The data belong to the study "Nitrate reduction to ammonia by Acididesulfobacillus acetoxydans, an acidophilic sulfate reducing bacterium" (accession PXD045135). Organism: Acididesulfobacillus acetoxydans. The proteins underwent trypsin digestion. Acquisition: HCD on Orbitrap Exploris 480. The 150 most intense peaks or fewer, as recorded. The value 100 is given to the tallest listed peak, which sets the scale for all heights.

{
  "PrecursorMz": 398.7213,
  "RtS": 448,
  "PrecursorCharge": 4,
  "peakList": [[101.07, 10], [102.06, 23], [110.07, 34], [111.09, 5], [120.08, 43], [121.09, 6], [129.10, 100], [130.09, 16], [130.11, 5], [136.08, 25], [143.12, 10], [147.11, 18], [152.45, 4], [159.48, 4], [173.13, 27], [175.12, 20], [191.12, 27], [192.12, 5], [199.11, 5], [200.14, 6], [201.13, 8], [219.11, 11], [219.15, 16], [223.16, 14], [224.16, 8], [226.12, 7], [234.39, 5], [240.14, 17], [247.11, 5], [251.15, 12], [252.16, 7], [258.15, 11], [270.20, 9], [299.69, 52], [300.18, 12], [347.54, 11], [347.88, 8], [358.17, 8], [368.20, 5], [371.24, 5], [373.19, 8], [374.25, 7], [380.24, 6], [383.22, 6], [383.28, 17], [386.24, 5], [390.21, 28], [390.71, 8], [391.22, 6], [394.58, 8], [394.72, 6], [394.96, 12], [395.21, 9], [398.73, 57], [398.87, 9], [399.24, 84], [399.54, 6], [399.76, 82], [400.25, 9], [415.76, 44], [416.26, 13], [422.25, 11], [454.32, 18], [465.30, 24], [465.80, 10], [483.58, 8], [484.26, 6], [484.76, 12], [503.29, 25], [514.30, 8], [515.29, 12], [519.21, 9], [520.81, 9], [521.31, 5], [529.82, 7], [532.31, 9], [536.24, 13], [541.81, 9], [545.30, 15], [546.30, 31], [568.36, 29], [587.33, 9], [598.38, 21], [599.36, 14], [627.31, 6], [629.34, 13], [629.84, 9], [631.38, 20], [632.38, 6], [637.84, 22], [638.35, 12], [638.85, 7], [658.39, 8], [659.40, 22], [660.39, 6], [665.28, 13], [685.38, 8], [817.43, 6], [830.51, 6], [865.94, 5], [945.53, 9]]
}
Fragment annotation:
ion	m/z
Q immonium	101.07
E immonium	102.06
F immonium	120.08
F immonium+i	121.09
y1	175.12
a2	191.12
a2+i	192.12
b2	219.11
y3-NH3	373.19
y3	390.21
y3+i	391.22
y4	503.29
b6-H2O	629.34
y11^2	637.84
y11^2+i	638.35
y11^2+2i	638.85
y6-H2O	685.38
y7	817.43
y8	945.53
Best candidate: AFVSNKKNEALQSR [confident]
Error: +5.2 ppm
Intensity explained: 19%
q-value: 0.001
Protein match: PrkA serine protein kinase C-terminal domain (DEACI_1900, A0A8S0XBH5)
Residues the ladder does not order: A1-F2, S4-K6, N8-A10, Q12-S13